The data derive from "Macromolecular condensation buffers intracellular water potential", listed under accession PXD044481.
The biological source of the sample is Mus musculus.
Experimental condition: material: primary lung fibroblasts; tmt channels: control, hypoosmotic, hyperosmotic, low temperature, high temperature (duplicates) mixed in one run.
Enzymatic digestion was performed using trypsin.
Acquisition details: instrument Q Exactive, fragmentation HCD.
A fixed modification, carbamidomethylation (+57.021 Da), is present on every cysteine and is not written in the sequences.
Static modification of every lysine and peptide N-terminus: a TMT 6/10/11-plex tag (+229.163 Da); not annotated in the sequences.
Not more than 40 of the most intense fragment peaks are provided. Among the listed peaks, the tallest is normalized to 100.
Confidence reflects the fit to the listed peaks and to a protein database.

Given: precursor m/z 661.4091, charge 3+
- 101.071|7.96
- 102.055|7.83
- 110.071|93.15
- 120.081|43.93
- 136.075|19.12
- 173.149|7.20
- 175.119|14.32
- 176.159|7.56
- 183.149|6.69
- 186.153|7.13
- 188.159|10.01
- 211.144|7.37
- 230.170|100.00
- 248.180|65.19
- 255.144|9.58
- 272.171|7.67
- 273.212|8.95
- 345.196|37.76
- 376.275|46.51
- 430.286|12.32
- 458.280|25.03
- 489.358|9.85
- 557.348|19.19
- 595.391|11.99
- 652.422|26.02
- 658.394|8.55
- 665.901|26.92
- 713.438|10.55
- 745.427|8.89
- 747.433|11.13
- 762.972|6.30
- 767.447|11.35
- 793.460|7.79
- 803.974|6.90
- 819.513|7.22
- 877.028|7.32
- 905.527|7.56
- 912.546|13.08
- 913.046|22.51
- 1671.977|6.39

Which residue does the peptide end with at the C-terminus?
Lysine, K.

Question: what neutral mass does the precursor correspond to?
1981.205 Da, from (m/z − 1.00728) × 3.

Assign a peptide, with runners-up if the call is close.
DLVTSLKDYIK
Assignment confidence: 0.99

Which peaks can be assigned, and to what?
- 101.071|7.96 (unassigned)
- 102.055|7.83 (unassigned)
- 110.071|93.15 (unassigned)
- 120.081|43.93 (unassigned)
- 136.075|19.12 (imm. Y)
- 173.149|7.20 (unassigned)
- 175.119|14.32 (unassigned)
- 176.159|7.56 (unassigned)
- 183.149|6.69 (unassigned)
- 186.153|7.13 (unassigned)
- 188.159|10.01 (unassigned)
- 211.144|7.37 (unassigned)
- 230.170|100.00 (whole tag)
- 248.180|65.19 (unassigned)
- 255.144|9.58 (unassigned)
- 272.171|7.67 (unassigned)
- 273.212|8.95 (unassigned)
- 345.196|37.76 (b1)
- 376.275|46.51 (y1)
- 430.286|12.32 (a2)
- 458.280|25.03 (b2)
- 489.358|9.85 (y2)
- 557.348|19.19 (b3)
- 595.391|11.99 (unassigned)
- 652.422|26.02 (y3)
- 658.394|8.55 (b4)
- 665.901|26.92 (b8++)
- 713.438|10.55 (y8++)
- 745.427|8.89 (b5)
- 747.433|11.13 (b9++)
- 762.972|6.30 (y9++)
- 767.447|11.35 (y4)
- 793.460|7.79 (unassigned)
- 803.974|6.90 (b10++)
- 819.513|7.22 (y10++)
- 877.028|7.32 (unassigned)
- 905.527|7.56 (unassigned)
- 912.546|13.08 (unassigned)
- 913.046|22.51 (unassigned)
- 1671.977|6.39 (unassigned)

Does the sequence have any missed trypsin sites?
No cut occurred after K7, so the count is 1.

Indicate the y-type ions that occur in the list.
y1, y2, y3, y4, y8, y9 and y10.